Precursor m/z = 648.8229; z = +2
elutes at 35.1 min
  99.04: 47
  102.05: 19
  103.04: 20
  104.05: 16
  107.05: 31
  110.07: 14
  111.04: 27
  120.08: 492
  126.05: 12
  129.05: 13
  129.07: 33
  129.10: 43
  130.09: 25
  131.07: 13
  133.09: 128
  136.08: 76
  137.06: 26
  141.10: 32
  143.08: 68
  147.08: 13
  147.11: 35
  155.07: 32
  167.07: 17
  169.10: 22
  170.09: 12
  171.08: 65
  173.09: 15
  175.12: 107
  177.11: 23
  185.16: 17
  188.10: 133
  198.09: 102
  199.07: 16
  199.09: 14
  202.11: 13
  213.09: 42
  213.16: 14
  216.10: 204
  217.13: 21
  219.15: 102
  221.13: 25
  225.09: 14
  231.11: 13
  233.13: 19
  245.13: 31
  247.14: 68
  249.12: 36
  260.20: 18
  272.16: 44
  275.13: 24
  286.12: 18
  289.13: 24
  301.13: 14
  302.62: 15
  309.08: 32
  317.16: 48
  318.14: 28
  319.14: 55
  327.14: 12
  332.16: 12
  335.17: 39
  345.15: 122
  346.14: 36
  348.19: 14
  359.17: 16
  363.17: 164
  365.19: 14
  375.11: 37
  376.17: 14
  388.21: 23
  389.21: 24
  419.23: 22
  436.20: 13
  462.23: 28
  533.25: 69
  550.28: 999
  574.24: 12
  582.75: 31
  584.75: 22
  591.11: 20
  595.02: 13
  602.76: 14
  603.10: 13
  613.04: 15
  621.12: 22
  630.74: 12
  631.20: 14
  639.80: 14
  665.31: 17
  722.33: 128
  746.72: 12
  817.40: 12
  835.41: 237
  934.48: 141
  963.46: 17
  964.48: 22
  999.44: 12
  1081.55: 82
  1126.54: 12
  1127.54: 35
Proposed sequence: NTFVLGDPFMR
Confidence in the match: 99%
Could also be: none in contention
Mass error: -1.5 ppm; Explained intensity: 67%; Neutral mass: 1295.631 Da
Annotation: 175.12 = y1 | 550.28 = y4 | 665.31 = y5 | 722.33 = y6 | 835.41 = y7 | 934.48 = y8 | 1081.55 = y9 | 216.10 = b2 | 363.17 = b3 | 462.23 = b4 | 289.13 = y2-NH3 | 436.20 = y3-NH3 | 533.25 = y4-NH3 | 817.40 = y7-H2O | 198.09 = b2-H2O | 199.07 = b2-NH3 | 345.15 = b3-H2O | 346.14 = b3-NH3 | 188.10 = a2 | 335.17 = a3 | 185.16 = internal VL-CO | 213.16 = internal VL | 217.13 = internal PF-CO | 219.15 = internal FV-CO | 221.13 = internal TF-CO | 231.11 = internal TF-H2O | 245.13 = internal PF | 247.14 = internal FV | 249.12 = internal TF | 348.19 = internal TFV | 376.17 = internal PFM | 104.05 = immonium M | 120.08 = immonium F

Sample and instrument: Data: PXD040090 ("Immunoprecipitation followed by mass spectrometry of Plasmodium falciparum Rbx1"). The sample analysed here came from Plasmodium falciparum 3D7. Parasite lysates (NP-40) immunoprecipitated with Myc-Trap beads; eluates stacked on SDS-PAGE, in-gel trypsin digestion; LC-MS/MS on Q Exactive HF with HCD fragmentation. Conditions of this sample: genotype: episomal PfRbx1-myc expression; treatment: Myc-Trap immunoprecipitation; extract: anti-Myc immunoprecipitate eluate. Cleaved with trypsin. Mass spectrometer: Q Exactive HF. Fragmentation method: HCD.